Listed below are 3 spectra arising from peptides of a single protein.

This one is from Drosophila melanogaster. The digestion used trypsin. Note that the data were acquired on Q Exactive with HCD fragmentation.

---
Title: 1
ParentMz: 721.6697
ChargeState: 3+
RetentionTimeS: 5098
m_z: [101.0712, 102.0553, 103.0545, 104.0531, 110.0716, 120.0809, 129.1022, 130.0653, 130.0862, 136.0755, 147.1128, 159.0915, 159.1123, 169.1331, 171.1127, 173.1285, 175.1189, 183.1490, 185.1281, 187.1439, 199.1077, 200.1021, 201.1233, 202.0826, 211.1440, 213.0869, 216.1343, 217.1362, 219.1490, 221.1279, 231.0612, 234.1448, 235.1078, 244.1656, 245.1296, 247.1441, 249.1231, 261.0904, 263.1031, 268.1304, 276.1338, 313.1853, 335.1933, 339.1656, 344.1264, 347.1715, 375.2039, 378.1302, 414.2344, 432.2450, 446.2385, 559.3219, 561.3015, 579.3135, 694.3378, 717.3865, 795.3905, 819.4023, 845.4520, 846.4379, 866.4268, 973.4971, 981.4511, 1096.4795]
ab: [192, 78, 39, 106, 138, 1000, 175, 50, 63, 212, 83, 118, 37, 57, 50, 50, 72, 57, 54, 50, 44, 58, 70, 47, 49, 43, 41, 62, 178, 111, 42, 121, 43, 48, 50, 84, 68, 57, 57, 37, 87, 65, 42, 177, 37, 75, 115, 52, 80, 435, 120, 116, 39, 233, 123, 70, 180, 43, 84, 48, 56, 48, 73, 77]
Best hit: VFQALMETFDDATDFPTSK
Reliability: 0.99
Matched peaks: 147.1128 -> y1 | 234.1448 -> y2 | 335.1933 -> y3 | 432.2450 -> y4 | 579.3135 -> y5 | 694.3378 -> y6 | 795.3905 -> y7 | 866.4268 -> y8 | 981.4511 -> y9 | 1096.4795 -> y10 | 247.1441 -> b2 | 375.2039 -> b3 | 446.2385 -> b4 | 559.3219 -> b5 | 819.4023 -> b7 | 129.1022 -> y1-H2O | 130.0862 -> y1-NH3 | 216.1343 -> y2-H2O | 414.2344 -> y4-H2O | 561.3015 -> y5-H2O | 219.1490 -> a2 | 171.1127 -> int. PT-CO | 185.1281 -> int. AL | 199.1077 -> int. PT | 200.1021 -> int. QA | 217.1362 -> int. LM-CO | 221.1279 -> int. TF-CO | 231.0612 -> int. DD | 235.1078 -> int. FD-CO | 245.1296 -> int. LM | 249.1231 -> int. TF | 261.0904 -> int. ME | 263.1031 -> int. FD | 276.1338 -> int. FQ | 313.1853 -> int. QAL | 347.1715 -> int. FQA | 378.1302 -> int. FDD | 101.0712 -> imm. Q | 102.0553 -> imm. E | 104.0531 -> imm. M | 120.0809 -> imm. F

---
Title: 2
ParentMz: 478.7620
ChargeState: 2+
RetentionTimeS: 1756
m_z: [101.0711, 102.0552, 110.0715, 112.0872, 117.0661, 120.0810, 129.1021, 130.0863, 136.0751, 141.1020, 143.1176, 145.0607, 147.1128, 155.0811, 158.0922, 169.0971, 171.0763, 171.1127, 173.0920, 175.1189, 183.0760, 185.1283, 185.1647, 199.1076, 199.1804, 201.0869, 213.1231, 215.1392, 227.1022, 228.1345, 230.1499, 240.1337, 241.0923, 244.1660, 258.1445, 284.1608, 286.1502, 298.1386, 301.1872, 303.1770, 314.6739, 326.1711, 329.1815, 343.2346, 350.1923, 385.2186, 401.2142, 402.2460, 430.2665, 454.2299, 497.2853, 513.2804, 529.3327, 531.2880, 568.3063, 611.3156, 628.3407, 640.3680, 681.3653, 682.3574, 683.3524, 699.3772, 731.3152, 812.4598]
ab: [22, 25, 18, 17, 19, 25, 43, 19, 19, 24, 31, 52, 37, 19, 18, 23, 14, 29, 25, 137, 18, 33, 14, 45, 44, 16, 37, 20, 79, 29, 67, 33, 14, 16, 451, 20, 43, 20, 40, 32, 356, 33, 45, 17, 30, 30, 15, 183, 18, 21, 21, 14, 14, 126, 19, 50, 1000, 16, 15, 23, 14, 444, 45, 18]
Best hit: SGIAPEVQR
Reliability: 0.99
Matched peaks: 175.1189 -> y1 | 303.1770 -> y2 | 402.2460 -> y3 | 531.2880 -> y4 | 628.3407 -> y5 | 314.6739 -> y5^2 | 699.3772 -> y6 | 350.1923 -> y6^2 | 812.4598 -> y7 | 145.0607 -> b2 | 258.1445 -> b3 | 329.1815 -> b4 | 158.0922 -> y1-NH3 | 286.1502 -> y2-NH3 | 385.2186 -> y3-NH3 | 513.2804 -> y4-H2O | 611.3156 -> y5-NH3 | 681.3653 -> y6-H2O | 682.3574 -> y6-NH3 | 240.1337 -> b3-H2O | 117.0661 -> a2 | 230.1499 -> a3 | 301.1872 -> a4 | 141.1020 -> int. AP-CO | 143.1176 -> int. GI-CO | 169.0971 -> int. AP | 171.1127 -> int. GI | 185.1283 -> int. IA | 199.1076 -> int. PE-CO | 227.1022 -> int. PE | 228.1345 -> int. VQ | 298.1386 -> int. APE | 326.1711 -> int. PEV | 454.2299 -> int. PEVQ | 101.0711 -> imm. Q | 102.0552 -> imm. E | 112.0872 -> imm. R-NH3

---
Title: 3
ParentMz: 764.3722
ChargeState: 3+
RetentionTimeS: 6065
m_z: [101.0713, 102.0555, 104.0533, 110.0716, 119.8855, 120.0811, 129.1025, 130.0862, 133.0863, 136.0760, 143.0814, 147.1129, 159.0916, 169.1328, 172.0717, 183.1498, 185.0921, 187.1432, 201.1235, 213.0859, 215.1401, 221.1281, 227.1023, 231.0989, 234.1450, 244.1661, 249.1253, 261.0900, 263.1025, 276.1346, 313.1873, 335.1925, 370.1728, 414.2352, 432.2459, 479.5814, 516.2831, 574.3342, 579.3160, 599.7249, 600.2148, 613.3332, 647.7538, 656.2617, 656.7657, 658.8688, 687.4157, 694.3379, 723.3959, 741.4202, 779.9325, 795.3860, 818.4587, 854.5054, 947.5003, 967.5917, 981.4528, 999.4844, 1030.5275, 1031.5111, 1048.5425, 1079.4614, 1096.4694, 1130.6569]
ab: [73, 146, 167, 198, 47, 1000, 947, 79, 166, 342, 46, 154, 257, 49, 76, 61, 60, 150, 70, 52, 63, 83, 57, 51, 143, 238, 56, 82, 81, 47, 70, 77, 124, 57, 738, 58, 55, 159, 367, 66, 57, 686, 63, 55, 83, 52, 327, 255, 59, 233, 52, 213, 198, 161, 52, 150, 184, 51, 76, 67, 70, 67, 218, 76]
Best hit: KVFQALMETFDDATDFPTSK
Reliability: 0.90
Matched peaks: 147.1129 -> y1 | 234.1450 -> y2 | 335.1925 -> y3 | 432.2459 -> y4 | 579.3160 -> y5 | 694.3379 -> y6 | 795.3860 -> y7 | 981.4528 -> y9 | 1096.4694 -> y10 | 574.3342 -> b5 | 687.4157 -> b6 | 818.4587 -> b7 | 947.5003 -> b8 | 1048.5425 -> b9 | 129.1025 -> y1-H2O | 130.0862 -> y1-NH3 | 159.0916 -> y3-H2O^2 | 414.2352 -> y4-H2O | 1079.4614 -> y10-NH3 | 1030.5275 -> b9-H2O | 1031.5111 -> b9-NH3 | 213.0859 -> int. ET-H2O | 221.1281 -> int. TF-CO | 231.0989 -> int. ET | 249.1253 -> int. TF | 261.0900 -> int. ME | 263.1025 -> int. FD | 276.1346 -> int. FQ | 313.1873 -> int. QAL | 101.0713 -> imm. Q | 102.0555 -> imm. E | 104.0533 -> imm. M | 120.0811 -> imm. F

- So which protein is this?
  Transcription factor (stwl, Q24156).

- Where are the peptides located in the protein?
  KVFQALMETFDDATDFPTSK (630-649), VFQALMETFDDATDFPTSK (631-649), SGIAPEVQR (703-711).

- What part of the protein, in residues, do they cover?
  Residue count: 29 covered of 1037 total (3%).